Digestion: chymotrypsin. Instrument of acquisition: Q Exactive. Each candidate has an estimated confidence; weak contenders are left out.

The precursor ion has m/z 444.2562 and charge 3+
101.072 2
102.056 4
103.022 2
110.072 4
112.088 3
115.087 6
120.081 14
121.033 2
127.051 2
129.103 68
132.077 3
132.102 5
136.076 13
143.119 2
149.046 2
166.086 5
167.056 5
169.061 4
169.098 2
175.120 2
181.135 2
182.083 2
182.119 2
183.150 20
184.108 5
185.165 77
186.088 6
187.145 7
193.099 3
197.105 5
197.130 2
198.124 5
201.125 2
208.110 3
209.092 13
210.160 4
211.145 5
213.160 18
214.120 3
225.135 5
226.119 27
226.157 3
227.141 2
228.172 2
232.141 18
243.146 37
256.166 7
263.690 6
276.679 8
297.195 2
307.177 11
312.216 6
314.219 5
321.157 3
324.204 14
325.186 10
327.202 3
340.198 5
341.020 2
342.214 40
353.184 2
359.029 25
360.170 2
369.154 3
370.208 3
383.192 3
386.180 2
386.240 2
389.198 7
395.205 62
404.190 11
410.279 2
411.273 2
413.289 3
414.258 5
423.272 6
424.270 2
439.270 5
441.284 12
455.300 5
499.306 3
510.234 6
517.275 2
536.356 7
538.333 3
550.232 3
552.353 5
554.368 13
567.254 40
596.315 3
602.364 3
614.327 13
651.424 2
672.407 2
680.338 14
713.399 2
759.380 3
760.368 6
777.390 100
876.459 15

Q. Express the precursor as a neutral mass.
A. It comes to 1329.747 Da, via (m/z − 1.00728) × 3.

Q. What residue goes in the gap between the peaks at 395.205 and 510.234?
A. Gap of 115.029 observed, consistent with residue mass 115.027 for aspartate (D).

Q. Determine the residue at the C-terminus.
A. Y, tyrosine.

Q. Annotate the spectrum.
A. 182.083 (y(1) +Y), 395.205 (y(3) +GR), 510.234 (y(4) +D), 567.254 (y(5) +G), 680.338 (y(6) +L), 777.390 (y(7) +P), 389.198 (y(7)(2+)), 876.459 (y(8) +V), 213.160 (b(2) +LV), 327.202 (b(3) +N), 455.300 (b(4) +K), 554.368 (b(5) +V), 651.424 (b(6) +P), 321.157 (y(2)-17), 550.232 (y(5)-17), 759.380 (y(7)-18), 760.368 (y(7)-17), 536.356 (b(5)-18), 185.165 (a(2)), 183.150 (internal-PL-28), 197.130 (internal-VP), 211.145 (internal-PL), 214.120 (internal-VN), 228.172 (internal-KV), 243.146 (internal-NK), 342.214 (internal-VNK), 383.192 (internal-PLGD), 386.180 (internal-GDGR), 439.270 (internal-NKVP), 441.284 (internal-VNKV), 596.315 (internal-PLGDGR), 112.088 (immonium R-17), 136.076 (immonium Y)

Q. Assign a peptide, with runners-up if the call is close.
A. LVNKVPLGDGRY
Est. probability: 0.99

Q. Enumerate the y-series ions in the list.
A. y1, y3, y4, y5, y6, y7 and y8.